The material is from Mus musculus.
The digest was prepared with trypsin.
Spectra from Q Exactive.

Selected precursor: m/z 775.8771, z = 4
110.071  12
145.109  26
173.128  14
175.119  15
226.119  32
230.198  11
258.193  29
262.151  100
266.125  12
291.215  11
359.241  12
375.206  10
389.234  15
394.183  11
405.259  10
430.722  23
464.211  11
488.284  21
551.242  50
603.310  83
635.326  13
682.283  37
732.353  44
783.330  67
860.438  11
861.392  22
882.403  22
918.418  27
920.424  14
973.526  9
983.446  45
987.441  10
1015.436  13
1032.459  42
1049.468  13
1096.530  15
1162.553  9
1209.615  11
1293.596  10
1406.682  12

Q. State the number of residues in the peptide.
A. Residues: 26.

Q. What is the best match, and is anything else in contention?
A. [iTRAQ4plex]-LTEDEEGNPQLQQHQLITVTMSSDSR
Probability: 0.99

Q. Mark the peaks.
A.
y1: 175.119
y2: 262.151
y4: 464.211
y5: 551.242
y6: 682.283
y7: 783.330
y8: 882.403
y9: 983.446
y10: 1096.530
y11: 1209.615
b1: 258.193
b2: 359.241
b3: 488.284
b4: 603.310
b5: 732.353
b6: 861.392
b7: 918.418
b8: 1032.459
b8-17: 1015.436
a1: 230.198
int(PQ): 226.119
int(QH): 266.125
int(QQH): 394.183
H immonium: 110.071
tag ion: 145.109

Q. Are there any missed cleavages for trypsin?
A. It has none.

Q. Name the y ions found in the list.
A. y1, y2, y4, y5, y6, y7, y8, y9, y10 and y11.

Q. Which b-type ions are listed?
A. b1, b2, b3, b4, b5, b6, b7 and b8.